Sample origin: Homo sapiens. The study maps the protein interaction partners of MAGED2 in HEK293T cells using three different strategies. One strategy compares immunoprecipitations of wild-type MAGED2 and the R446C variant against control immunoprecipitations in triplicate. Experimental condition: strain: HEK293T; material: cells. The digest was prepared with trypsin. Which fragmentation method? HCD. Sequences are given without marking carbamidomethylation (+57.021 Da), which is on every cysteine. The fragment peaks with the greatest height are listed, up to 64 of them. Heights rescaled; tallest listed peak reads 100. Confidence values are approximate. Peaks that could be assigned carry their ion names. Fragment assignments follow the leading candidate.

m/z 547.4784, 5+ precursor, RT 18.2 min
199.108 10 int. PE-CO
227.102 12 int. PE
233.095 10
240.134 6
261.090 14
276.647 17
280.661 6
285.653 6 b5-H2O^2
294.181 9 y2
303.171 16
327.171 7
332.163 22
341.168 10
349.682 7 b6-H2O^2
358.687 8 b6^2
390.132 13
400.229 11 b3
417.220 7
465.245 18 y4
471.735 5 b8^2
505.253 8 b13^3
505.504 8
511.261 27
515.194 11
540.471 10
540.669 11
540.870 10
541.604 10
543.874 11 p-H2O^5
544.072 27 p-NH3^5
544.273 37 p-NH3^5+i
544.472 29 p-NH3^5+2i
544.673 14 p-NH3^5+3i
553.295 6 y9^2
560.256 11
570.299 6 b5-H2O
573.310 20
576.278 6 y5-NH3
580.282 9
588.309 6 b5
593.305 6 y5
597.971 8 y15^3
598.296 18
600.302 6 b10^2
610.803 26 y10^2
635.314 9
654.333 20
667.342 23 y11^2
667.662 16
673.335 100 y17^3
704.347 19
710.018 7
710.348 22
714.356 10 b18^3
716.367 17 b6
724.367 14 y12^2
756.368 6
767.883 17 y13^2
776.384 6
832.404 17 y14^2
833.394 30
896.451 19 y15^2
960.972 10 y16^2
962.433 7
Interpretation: RKN[+0.9840]STQPEKESNLDRLNEQGNFK - 0.99
Mods: deamidation on N3
Share of listed intensity explained: 55%
Bond coverage: 14 of 22
Protein's organism: Homo sapiens
Precursor neutral mass: 2732.356 Da